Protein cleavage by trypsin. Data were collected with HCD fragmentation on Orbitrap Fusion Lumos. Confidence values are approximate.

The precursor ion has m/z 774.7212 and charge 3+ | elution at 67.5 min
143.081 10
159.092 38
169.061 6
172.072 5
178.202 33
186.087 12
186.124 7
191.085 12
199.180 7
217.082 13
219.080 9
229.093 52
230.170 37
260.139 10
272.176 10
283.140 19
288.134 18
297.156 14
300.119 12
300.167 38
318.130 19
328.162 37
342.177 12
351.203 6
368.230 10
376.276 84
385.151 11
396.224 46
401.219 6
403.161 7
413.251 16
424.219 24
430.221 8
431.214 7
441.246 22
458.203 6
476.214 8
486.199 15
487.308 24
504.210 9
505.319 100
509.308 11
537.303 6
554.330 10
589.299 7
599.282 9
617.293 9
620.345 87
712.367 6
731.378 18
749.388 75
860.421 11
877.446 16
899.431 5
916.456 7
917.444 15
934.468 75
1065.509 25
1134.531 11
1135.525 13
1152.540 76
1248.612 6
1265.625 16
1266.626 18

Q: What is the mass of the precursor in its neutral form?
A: A neutral mass of 2321.142 Da follows from (m/z − 1.00728) × 3.

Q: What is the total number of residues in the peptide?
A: A total of 19 residues.

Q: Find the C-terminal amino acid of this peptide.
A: That is lysine (K).

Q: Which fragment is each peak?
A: 505.319 -> y2, 620.345 -> y3, 376.276 -> y1, 1152.540 -> y8, 934.468 -> y6, 749.388 -> y4, 229.093 -> b3, 300.167 -> a4, 159.092 -> imm W, 230.170 -> whole tag, 328.162 -> b4, 1065.509 -> y7, 487.308 -> y2-H2O, 424.219 -> b5-NH3, 441.246 -> b5, 318.130 -> internal TDT, 1266.626 -> y9 isotope, 288.134 -> internal TW, 731.378 -> y4-H2O, 1265.625 -> y9, 877.446 -> y5, 413.251 -> a5, 917.444 -> y6-NH3, 217.082 -> internal TD, 1135.525 -> y8-H2O isotope, 191.085 -> internal SM-CO, 186.087 -> internal GQ, 300.119 -> internal TDT-H2O, 860.421 -> y5-NH3, 385.151 -> internal DTW-H2O, 1134.531 -> y8-H2O, 554.330 -> b6, 260.139 -> internal TW-CO, 504.210 -> internal TDTW, 219.080 -> internal SM, 430.221 -> y5-H2O^2+, 431.214 -> internal ITDT, 403.161 -> internal DTW, 916.456 -> y6-H2O, 537.303 -> b6-NH3, 401.219 -> internal TWI, 172.072 -> internal GN

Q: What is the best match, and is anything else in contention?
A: GGNVLITDTWISMGQEDEK(+229.16)
Match probability: 99%
Other candidates: none close

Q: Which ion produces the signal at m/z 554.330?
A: m/z 554.330 is b6: the first 6 residues (GGNVLI), charge 1+.

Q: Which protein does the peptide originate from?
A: Ornithine transcarbamylase, mitochondrial (Otc, P11725), residues 256 to 274.